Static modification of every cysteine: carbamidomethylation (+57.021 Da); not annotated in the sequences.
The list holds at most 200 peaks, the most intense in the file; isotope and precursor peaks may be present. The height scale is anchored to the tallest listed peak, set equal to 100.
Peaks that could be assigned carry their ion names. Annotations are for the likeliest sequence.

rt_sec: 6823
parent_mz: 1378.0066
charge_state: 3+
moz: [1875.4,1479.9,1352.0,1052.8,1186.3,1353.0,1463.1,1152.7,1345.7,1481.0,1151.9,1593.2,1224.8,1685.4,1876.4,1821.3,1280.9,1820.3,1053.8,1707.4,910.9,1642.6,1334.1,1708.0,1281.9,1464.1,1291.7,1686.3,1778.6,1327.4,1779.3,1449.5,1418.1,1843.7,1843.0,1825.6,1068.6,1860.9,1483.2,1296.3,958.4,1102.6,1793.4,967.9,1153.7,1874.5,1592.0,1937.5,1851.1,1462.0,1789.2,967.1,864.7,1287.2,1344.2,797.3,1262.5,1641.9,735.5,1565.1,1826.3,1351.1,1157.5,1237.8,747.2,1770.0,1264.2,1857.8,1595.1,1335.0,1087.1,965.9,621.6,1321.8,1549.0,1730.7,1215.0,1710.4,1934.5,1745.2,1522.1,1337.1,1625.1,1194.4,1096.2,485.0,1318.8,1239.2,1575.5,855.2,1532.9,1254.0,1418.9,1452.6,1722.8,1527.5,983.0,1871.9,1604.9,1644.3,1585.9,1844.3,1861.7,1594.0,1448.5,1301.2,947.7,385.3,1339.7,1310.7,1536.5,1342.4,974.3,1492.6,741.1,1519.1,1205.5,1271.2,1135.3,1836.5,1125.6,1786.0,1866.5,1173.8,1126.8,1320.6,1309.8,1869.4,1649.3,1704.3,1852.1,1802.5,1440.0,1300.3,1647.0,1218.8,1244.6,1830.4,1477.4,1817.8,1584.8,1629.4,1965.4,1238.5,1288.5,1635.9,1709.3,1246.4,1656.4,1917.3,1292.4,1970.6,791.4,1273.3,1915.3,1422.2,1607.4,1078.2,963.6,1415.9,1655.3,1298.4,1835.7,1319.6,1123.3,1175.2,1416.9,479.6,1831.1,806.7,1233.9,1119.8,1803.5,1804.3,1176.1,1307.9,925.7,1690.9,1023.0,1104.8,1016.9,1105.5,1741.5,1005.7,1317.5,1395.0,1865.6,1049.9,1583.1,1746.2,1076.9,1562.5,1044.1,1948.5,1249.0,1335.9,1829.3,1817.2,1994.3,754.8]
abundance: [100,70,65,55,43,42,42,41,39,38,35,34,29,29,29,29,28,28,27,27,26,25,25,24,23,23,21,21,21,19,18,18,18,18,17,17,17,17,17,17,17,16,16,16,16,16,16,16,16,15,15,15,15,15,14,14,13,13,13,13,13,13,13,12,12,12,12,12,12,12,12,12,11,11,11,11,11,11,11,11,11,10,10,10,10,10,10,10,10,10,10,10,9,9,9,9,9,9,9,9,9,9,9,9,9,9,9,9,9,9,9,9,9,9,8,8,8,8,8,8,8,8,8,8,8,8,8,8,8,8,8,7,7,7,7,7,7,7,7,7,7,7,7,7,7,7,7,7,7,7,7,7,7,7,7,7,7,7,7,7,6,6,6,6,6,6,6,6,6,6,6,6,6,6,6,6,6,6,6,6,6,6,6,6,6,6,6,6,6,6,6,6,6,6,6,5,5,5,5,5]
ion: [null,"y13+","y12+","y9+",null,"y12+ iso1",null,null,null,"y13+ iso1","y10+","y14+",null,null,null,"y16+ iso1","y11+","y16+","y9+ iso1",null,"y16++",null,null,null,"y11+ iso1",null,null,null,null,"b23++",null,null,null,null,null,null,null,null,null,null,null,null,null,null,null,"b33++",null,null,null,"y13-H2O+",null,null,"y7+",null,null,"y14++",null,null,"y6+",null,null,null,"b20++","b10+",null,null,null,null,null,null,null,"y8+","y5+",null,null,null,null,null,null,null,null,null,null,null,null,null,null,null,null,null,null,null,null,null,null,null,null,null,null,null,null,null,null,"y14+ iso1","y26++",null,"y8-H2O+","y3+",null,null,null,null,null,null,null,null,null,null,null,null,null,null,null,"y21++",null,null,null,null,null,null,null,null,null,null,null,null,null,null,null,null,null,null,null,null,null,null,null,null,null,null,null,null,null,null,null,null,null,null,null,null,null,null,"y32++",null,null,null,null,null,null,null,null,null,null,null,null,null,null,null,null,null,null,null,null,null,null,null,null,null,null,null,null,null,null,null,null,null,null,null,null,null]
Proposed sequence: LM[Oxidation]SDDWSTERPFTGFQLGDILNIQAEVSTENHVPLR [0.90]
Mods: oxidation on M2
Theoretical neutral mass: 4131.0008 Da
Matched intensity: 26%
Bonds covered: 15 of 35
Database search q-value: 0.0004
Neutral mass: 4130.998 Da

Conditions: The sample material stems from Gallus gallus. Protease used: trypsin. Instrument: LTQ Orbitrap Velos. The fragment scans are low resolution (about ±0.5 m/z).